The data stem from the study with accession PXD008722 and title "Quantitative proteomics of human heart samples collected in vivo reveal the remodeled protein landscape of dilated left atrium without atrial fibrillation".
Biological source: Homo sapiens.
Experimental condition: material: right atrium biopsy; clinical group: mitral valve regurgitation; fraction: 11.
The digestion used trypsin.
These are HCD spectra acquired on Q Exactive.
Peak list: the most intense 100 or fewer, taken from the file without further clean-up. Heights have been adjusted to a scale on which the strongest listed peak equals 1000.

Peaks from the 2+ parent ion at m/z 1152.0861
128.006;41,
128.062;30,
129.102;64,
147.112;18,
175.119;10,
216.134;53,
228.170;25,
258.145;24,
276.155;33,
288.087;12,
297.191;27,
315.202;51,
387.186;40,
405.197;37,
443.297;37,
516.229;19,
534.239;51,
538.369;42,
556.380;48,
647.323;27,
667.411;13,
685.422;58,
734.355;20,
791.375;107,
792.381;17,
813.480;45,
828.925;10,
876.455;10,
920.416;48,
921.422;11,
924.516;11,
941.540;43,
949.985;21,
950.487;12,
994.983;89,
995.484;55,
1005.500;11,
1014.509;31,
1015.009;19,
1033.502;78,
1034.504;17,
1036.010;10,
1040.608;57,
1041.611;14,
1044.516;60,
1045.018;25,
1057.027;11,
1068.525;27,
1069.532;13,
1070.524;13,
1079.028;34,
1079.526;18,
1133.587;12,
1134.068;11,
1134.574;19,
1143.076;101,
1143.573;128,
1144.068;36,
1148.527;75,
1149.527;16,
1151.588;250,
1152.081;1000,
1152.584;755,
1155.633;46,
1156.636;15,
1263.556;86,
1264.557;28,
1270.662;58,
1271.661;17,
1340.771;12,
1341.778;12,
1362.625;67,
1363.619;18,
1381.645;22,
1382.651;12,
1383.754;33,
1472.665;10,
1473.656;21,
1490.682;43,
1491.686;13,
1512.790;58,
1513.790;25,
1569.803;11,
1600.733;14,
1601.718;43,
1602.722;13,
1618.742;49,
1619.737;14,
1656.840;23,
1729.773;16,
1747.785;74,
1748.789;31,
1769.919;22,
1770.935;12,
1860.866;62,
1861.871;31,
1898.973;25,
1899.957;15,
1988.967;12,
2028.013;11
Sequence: SKVKLEQQVDDLEGSLEQ[Deamidated]EK
Match confidence: 99%
Formula: C97H163N25O39 | Error: +1.6 ppm | Protein: Myosin-6 (MYH6, P13533) | Position in protein: 1025-1044 | Measured neutral mass: 2302.158 Da | Stretches of unproven order: S1-K2
Ions assigned: 147.112 is y1, 276.155 is y2, 405.197 is y3, 534.239 is y4, 647.323 is y5, 734.355 is y6, 791.375 is y7, 920.416 is y8, 1033.502 is y9, 1148.527 is y10, 1263.556 is y11, 1362.625 is y12, 1490.682 is y13, 1618.742 is y14, 1747.785 is y15, 1860.866 is y16, 1988.967 is y17, 994.983 is y17²⁺, 1044.516 is y18²⁺, 216.134 is b2, 315.202 is b3, 443.297 is b4, 556.380 is b5, 685.422 is b6, 813.480 is b7, 941.540 is b8, 1040.608 is b9, 1155.633 is b10, 1270.662 is b11, 1383.754 is b12, 1512.790 is b13, 1569.803 is b14, 1656.840 is b15, 828.925 is b15²⁺, 1769.919 is b16, 1898.973 is b17, 949.985 is b17²⁺, 2028.013 is b18, 1014.509 is b18²⁺, 1079.028 is b19²⁺, 129.102 is y1-H2O, 258.145 is y2-H2O, 387.186 is y3-H2O, 516.229 is y4-H2O, 1472.665 is y13-H2O, 1473.656 is y13-NH3, 1600.733 is y14-H2O, 1601.718 is y14-NH3, 1729.773 is y15-H2O, 1036.010 is y18-NH3²⁺, 297.191 is b3-H2O, 538.369 is b5-H2O, 667.411 is b6-H2O, 924.516 is b8-NH3, 876.455 is b16-H2O²⁺, 1005.500 is b18-H2O²⁺, 1070.524 is b19-NH3²⁺, 1143.076 is p-H2O²⁺, 1152.081 is p²⁺, 228.170 is int. KV, 792.381 is y7 M+1, 921.422 is y8 M+1, 950.487 is b17²⁺ M+1, 995.484 is y17²⁺ M+1, 1015.009 is b18²⁺ M+1, 1034.504 is y9 M+1, 1041.611 is b9 M+1, 1045.018 is y18²⁺ M+1, 1079.526 is b19²⁺ M+1, 1143.573 is p-H2O²⁺ M+1, 1144.068 is p-H2O²⁺ M+2, 1149.527 is y10 M+1, 1152.584 is p²⁺ M+1, 1156.636 is b10 M+1, 1264.557 is y11 M+1, 1271.661 is b11 M+1, 1363.619 is y12 M+1, 1491.686 is y13 M+1, 1513.790 is b13 M+1, 1602.722 is y14-NH3 M+1, 1619.737 is y14 M+1, 1748.789 is y15 M+1, 1770.935 is b16 M+1, 1861.871 is y16 M+1